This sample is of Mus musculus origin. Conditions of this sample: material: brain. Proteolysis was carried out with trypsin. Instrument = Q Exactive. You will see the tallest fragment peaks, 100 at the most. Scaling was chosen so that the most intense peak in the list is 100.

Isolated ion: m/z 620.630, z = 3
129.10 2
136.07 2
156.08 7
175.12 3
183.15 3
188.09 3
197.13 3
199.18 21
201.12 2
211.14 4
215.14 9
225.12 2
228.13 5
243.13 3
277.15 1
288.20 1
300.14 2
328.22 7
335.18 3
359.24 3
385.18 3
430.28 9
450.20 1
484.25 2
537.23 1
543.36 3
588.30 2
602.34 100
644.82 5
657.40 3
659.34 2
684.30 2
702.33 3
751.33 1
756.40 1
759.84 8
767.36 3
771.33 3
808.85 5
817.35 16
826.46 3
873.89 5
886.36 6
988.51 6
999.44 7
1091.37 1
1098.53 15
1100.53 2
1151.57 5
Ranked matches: {"LIDN(+0.98)DHYDSENIAAIR": "firm"}
Modifications: deamidation on N4; Molecular formula: C79H122N22O30; Theoretical neutral mass: 1858.8697 Da; Intensity explained: 32%; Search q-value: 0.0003; Precursor neutral mass: 1858.868 Da
Peak annotations:
ion	m/z
y1	175.12
y2	288.20
y3	359.24
y4	430.28
y5	543.36
y6	657.40
y9	988.51
y10	1151.57
y11++	644.82
y12++	702.33
y13++	759.84
y14++	817.35
y15++	873.89
b13++	751.33
y14-NH3++	808.85
a2	199.18
Imm-Y	136.07